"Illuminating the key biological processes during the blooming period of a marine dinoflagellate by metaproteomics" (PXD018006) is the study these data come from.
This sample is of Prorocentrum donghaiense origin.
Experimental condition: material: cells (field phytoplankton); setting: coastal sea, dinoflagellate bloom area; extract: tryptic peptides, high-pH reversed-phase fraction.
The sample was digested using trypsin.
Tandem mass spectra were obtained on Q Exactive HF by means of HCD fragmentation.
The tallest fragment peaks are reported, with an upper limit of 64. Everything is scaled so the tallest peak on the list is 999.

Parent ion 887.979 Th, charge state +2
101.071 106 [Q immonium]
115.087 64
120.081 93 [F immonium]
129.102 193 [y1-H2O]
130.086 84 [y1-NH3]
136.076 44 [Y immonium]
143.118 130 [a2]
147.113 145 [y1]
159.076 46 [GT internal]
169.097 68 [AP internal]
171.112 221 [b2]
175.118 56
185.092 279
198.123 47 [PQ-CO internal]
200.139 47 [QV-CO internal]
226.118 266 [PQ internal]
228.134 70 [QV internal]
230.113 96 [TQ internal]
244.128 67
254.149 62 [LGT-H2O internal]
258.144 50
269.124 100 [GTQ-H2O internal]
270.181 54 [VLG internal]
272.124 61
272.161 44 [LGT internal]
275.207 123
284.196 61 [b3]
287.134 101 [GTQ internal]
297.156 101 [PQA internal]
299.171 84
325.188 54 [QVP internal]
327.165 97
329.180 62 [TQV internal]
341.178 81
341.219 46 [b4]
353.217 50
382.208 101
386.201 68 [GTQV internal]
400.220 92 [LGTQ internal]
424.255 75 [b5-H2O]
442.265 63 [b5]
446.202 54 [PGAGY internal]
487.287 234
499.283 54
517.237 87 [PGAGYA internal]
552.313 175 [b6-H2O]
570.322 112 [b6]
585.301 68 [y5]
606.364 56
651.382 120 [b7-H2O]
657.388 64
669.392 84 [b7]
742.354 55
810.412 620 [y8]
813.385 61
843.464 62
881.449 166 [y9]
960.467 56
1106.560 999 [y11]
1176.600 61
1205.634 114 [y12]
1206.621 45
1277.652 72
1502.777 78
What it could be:
* AVLGTQVPQAPGAGYAFK | near certain
Chemical formula: C82H127N21O23
Calculated monoisotopic mass: 1773.9414 Da
Backbone bonds with an ion: 10 of 17
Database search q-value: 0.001
Protein: 3-methyl-2-oxobutanoate dehydrogenase (2-methylpropanoyl-transferring) (PCOR1329_LOCUS2803, A0ABN9PKY0)
Protein positions: 200-217
Termini: one end was not made by the enzyme
Residues the ladder does not order: A1-V2, P8-Q9, P11-A13, G14-F17